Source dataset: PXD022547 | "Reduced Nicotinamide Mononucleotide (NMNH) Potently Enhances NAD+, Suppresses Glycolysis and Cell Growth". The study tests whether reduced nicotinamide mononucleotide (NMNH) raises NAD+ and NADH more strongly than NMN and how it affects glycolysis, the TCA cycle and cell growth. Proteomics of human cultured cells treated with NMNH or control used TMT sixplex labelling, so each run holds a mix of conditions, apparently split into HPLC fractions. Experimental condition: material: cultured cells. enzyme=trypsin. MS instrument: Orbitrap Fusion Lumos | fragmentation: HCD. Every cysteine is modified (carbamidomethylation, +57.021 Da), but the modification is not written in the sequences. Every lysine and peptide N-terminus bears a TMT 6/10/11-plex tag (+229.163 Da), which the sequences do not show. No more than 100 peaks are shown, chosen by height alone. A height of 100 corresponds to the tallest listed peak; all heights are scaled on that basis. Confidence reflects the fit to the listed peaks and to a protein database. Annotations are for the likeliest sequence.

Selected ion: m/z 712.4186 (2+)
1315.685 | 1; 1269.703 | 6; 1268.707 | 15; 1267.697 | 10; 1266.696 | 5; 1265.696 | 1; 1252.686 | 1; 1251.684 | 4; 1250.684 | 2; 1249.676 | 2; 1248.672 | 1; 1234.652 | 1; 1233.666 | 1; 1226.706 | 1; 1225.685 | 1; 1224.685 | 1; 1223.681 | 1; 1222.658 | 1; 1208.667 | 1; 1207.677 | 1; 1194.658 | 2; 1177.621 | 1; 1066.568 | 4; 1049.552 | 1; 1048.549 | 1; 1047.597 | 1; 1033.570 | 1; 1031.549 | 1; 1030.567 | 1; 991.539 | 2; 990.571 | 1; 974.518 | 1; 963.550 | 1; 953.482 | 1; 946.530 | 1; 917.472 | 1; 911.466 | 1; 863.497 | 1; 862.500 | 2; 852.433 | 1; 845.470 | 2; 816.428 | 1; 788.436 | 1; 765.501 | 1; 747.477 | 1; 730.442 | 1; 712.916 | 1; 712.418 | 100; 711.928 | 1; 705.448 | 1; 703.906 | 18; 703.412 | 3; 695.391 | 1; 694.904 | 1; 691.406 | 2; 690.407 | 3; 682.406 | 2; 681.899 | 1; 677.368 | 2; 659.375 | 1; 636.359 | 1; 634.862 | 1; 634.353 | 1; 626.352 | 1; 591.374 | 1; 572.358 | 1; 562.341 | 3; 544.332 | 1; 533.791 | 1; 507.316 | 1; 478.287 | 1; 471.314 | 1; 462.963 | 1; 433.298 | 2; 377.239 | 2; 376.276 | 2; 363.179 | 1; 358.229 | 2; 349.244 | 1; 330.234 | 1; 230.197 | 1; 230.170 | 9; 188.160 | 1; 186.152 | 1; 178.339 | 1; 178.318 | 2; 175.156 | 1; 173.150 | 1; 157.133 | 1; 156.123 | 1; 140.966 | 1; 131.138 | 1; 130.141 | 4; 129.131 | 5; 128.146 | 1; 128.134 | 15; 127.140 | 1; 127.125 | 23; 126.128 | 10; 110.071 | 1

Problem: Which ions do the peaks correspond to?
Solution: 376.276 (y(1) +K), 433.298 (y(2) +G), 562.341 (y(3) +E), 677.368 (y(4) +D), 1047.597 (y(7) +TLR), 377.239 (b(1) +F), 478.287 (b(2) +T), 591.374 (b(3) +L), 747.477 (b(4) +R), 862.500 (b(5) +D), 991.539 (b(6) +E), 544.332 (y(3)-H2O), 730.442 (b(4)-NH3), 845.470 (b(5)-NH3), 974.518 (b(6)-NH3), 349.244 (a(1)), 963.550 (a(6)), 703.412 (precursor-H2O++), 703.906 (precursor-NH3++), 712.418 (precursor++), 230.170 (whole tag), 126.128 (reporter ion), 127.125 (reporter ion), 128.134 (reporter ion), 129.131 (reporter ion), 130.141 (reporter ion), 131.138 (reporter ion), 712.916 (precursor++ 13C), 863.497 (b(5) 13C)

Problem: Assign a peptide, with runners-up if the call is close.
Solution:
1) FTLRDEGK (near certain)